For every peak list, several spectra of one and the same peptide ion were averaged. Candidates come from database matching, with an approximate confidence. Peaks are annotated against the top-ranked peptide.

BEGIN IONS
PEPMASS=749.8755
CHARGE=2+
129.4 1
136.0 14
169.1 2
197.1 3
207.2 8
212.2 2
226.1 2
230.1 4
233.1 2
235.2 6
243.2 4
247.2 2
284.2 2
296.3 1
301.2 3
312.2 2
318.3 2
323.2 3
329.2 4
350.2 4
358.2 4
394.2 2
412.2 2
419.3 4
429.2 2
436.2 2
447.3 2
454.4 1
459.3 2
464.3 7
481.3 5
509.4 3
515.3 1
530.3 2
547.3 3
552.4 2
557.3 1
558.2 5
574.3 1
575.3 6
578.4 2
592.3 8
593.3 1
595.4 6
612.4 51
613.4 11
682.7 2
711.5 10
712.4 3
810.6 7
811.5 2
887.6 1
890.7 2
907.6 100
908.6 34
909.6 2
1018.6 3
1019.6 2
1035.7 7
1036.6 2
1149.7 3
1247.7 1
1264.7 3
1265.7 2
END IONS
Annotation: a2 207.2, b2 235.2, y3-NH3 312.2, y3 329.2, b3 350.2, a4 436.2, b4-NH3 447.3, b4 464.3, y4 515.3, b5-H2O 574.3, b5-NH3 575.3, b5 592.3, b5 13C 593.3, y5-NH3 595.4, y5 612.4, y5 13C 613.4, y6 711.5, y6 13C 712.4, y7 810.6, y7 13C 811.5, y8 907.6, y8 13C 908.6, y9-NH3 1018.6, y9-NH3 13C 1019.6, y9 1035.7, y9 13C 1036.6, y10 1149.7, y11 1264.7, y11 13C 1265.7
Putative peptide: YADNQPVVPWGPR (confidence 0.99)
Mods: none | Molecular formula: C69H99N19O19 | Matched intensity: 76% | Bonds covered: 9 of 12 | Stretches of unproven order: Y1-A2, G11-R13

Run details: The sample originates from Zea mays. The method of fragmentation was HCD. Fragment m/z values are accurate only to about 0.5.